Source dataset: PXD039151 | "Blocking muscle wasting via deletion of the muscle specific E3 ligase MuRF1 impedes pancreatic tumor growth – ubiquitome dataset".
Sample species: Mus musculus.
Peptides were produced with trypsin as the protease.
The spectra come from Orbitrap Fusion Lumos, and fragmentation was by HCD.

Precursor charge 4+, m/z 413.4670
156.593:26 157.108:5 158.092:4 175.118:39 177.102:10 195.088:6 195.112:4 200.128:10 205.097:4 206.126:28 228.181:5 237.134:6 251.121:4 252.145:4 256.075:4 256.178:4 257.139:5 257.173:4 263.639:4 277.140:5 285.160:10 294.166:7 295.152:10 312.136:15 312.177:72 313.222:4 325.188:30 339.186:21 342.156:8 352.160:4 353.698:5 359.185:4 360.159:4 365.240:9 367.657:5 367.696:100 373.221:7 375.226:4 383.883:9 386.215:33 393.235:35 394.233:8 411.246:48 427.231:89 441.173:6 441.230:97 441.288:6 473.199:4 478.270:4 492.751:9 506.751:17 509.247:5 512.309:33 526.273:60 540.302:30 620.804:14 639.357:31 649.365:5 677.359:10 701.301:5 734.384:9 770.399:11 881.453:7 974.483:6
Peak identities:
156.593  y2++
157.108  y1-H2O+
158.092  y1-NH3+
175.118  y1+
177.102  internal GF-CO
195.088  internal HG
205.097  internal GF
206.126  y3++
228.181  a2+
237.134  internal VH
256.178  b2+
263.639  y4++
294.166  y2-H2O+
295.152  y2-NH3+
312.177  y2+
339.186  b5++
342.156  internal FHG
352.160  internal DVH
359.185  b6-NH3++
360.159  internal MLD
365.240  a3+
367.696  b6++
375.226  b3-H2O+
393.235  b3+
411.246  y3+
441.230  b7++
473.199  internal HGFM
506.751  b8++
509.247  y4-NH3+
512.309  a4+
526.273  y4+
540.302  b4+
620.804  b10++
639.357  y5+
649.365  a5+
677.359  b5+
734.384  b6+
770.399  y6+
881.453  b7+
974.483  y8+
Best candidate: RVHFHGFMLDVHR
Certainty: confident
Modified residues: none; Formula: C75H111N25O16S; Mass error: +1.7 ppm; Intensity explained: 74%; Cleavages seen: 11 of 12; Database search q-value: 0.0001; From protein: AFG1-like ATPase (Afg1l, Q3V384); Residues: 160-172; Species: Mus musculus; Observed mass: 1649.839 Da; Residues whose order the peaks leave open: R1-V2